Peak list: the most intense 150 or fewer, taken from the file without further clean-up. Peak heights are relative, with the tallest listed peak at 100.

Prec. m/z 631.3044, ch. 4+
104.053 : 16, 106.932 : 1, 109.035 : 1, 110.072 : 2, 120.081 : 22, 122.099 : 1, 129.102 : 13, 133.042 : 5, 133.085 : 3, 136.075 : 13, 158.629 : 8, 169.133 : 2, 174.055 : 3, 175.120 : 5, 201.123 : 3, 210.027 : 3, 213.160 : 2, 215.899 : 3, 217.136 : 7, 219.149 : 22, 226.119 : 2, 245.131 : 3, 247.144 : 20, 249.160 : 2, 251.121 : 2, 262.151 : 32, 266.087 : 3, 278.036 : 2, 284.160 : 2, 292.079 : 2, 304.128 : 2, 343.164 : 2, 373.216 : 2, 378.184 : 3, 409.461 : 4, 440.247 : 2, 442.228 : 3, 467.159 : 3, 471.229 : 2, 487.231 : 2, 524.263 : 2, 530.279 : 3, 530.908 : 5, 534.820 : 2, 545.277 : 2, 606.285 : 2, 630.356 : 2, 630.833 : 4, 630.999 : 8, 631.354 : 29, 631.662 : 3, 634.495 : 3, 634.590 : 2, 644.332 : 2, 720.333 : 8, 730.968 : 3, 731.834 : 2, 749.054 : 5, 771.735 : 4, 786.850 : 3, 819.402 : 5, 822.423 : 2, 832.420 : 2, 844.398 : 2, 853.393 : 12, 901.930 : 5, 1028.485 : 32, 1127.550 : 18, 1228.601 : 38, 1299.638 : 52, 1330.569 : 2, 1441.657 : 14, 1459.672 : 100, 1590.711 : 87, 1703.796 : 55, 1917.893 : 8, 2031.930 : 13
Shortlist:
* VFMLNDVLMC(+57.02)ATVSSRPSHDSR (99%)
Modified residues: carbamidomethylation on C10
Elemental formula: C105H172N32O34S3
Theoretical neutral mass: 2521.1876 Da
Error: +0.4 ppm
Cleavages seen: 15 of 21
Protein match: Rho guanine nucleotide exchange factor 10 (ARHGEF10, O15013)
Species: Homo sapiens
Ions assigned: 175.12 is y1; 262.15 is y2; 471.23 is y8(2+); 1028.49 is y9; 1127.55 is y10; 1228.60 is y11; 1299.64 is y12; 1459.67 is y13; 487.23 is y13(3+); 1590.71 is y14; 530.91 is y14(3+); 1703.80 is y15; 901.93 is y16(2+); 1917.89 is y17; 2031.93 is y18; 247.14 is b2; 378.18 is b3; 720.33 is b6; 819.40 is b7; 606.29 is y11-NH3(2+); 1441.66 is y13-H2O; 786.85 is y14-H2O(2+); 219.15 is a2; 201.12 is internal TV; 213.16 is internal VL; 217.14 is internal ML-CO; 245.13 is internal ML; 292.08 is internal MC(+57.02); 442.23 is internal LNDV; 104.05 is immonium M; 110.07 is immonium H; 120.08 is immonium F; 133.04 is immonium C(cam)

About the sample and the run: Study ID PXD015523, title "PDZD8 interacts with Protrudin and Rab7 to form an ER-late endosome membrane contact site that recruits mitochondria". The sample derives from Homo sapiens. Sample details: strain: HCT116; material: cells; treatment: DSP crosslinking; extract: immunoprecipitation, on-bead tryptic digest. The proteins were cleaved with trypsin. Analysis was carried out on Q Exactive Plus. Charge deconvolution was applied to those fragments whose charge was readable.